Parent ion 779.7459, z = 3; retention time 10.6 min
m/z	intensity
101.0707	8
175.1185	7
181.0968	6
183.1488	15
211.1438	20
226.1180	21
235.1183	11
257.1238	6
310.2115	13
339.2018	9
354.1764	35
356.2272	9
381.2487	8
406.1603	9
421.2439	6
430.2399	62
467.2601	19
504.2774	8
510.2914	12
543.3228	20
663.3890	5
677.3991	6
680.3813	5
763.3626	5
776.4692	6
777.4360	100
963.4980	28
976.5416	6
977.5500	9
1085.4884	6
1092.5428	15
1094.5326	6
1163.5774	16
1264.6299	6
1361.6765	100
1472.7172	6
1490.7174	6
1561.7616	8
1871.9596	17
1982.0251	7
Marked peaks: {"Imm-Q": 101.0707, "y(1)": 175.1185, "a(2)": 183.1488, "b(2)": 211.1438, "int. PQ": 226.1180, "int. PH": 235.1183, "int. QQ": 257.1238, "int. PLV": 310.2115, "b(3)": 339.2018, "int. PQQ": 354.1764, "int. PLVA": 381.2487, "y(4)": 430.2399, "b(4)": 467.2601, "int. PLVAE": 510.2914, "y(5)": 543.3228, "b(6)": 677.3991, "y(6)": 680.3813, "b(7)": 776.4692, "y(7)": 777.4360, "y(9)": 963.4980, "b(9)": 976.5416, "y(10)": 1092.5428, "y(11)": 1163.5774, "y(12)": 1264.6299, "y(13)": 1361.6765, "y(14)-H2O": 1472.7172, "y(14)": 1490.7174, "y(15)": 1561.7616}
Sequence: LPQQPLVAEPTAEGEPHLPTGR (prob. 99%)
Calculated mass: 2336.2125 Da
Precursor mass error: +1.5 ppm
Matched intensity: 86%
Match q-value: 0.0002
Neutral mass: 2336.216 Da
Order taken from the database: L1-P2, P5-L6, G14-E15, P19-G21

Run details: Proteolytic enzyme: trypsin. Mass spectrometer: Orbitrap Fusion Lumos.